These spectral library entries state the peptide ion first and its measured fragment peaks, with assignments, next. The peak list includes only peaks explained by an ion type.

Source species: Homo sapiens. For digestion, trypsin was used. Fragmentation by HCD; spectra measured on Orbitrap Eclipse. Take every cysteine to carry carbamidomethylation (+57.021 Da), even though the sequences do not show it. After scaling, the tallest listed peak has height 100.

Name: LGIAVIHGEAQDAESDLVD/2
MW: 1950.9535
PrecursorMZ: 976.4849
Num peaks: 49
143.118 7 a(2)
171.113 9 b(2)
185.165 18 int(VI-CO)
187.072 13 int(GE)
201.087 18 int(EA)
201.124 8 int(DL-CO)
203.067 11 int(SD)
213.160 17 int(VI)
229.119 14 int(DL)
233.113 30 y(2)
242.151 10 int(GIA)
284.198 23 b(3)
314.098 23 int(ESD-H2O)
315.132 10 int(AQD)
327.238 10 a(4)
328.185 7 y(3)-H2O
332.108 28 int(ESD)
341.220 17 int(GIAV)
355.236 24 b(4)
403.146 12 int(DAES)
415.219 10 int(SDLV)
426.310 12 a(5)
454.304 32 b(5)
545.304 9 b(11)++
567.384 10 b(6)
594.304 8 b(12)-NH3++
602.819 100 b(12)++
629.340 8 b(13)-H2O++
629.829 7 b(13)-NH3++
638.345 48 b(13)++
676.451 7 a(7)
693.851 9 b(14)-H2O++
702.858 50 b(14)++
704.444 25 b(7)
737.377 10 b(15)-H2O++
746.380 11 b(15)++
794.887 39 b(16)-H2O++
803.892 50 b(16)++
890.512 47 b(9)
961.543 51 b(10)
967.463 8 p-H2O++
1089.606 74 b(11)
1204.630 67 b(12)
1275.671 74 b(13)
1404.712 46 b(14)
1491.763 11 b(15)
1588.765 10 b(16)-H2O
1606.775 73 b(16)
1719.874 21 b(17)
Estimated confidence: almost certain

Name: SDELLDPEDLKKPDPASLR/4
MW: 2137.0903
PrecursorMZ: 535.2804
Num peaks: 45
175.071 47 a(2)
175.119 13 y(1)
183.113 4 int(SL-H2O)
185.093 6 int(DP-CO)
199.108 10 int(PE-CO)
199.180 21 int(LL-CO)
201.124 11 int(SL)
203.066 72 b(2)
213.087 7 int(DP)
215.139 25 int(EL-CO)
217.082 9 int(DE-CO)
225.123 5 int(EL-H2O)
227.102 6 int(PE)
227.176 8 int(LL)
229.119 10 int(LD)
243.134 13 int(EL)
245.077 22 int(DE)
272.168 11 y(5)++
314.096 9 b(3)-H2O
332.109 31 b(3)
342.131 20 int(DPE)
358.161 6 int(DEL)
370.282 4 int(LKK)
375.234 5 y(3)
378.205 9 y(7)++
442.252 9 y(8)++
445.192 10 b(4)
455.214 12 int(LDPE)
489.272 92 y(13)+++
527.616 16 y(14)+++
543.325 100 y(5)
562.841 10 y(10)++
565.305 4 y(15)+++
620.362 10 y(11)++
655.296 4 b(6)-H2O
658.357 7 y(6)
684.880 9 y(12)++
733.405 67 y(13)++
755.406 54 y(7)
790.919 17 y(14)++
791.416 23 y(14)++ 13C
847.457 12 y(15)++
847.958 21 y(15)++ 13C
883.501 23 y(8)
1011.591 9 y(9)
Estimated confidence: almost certain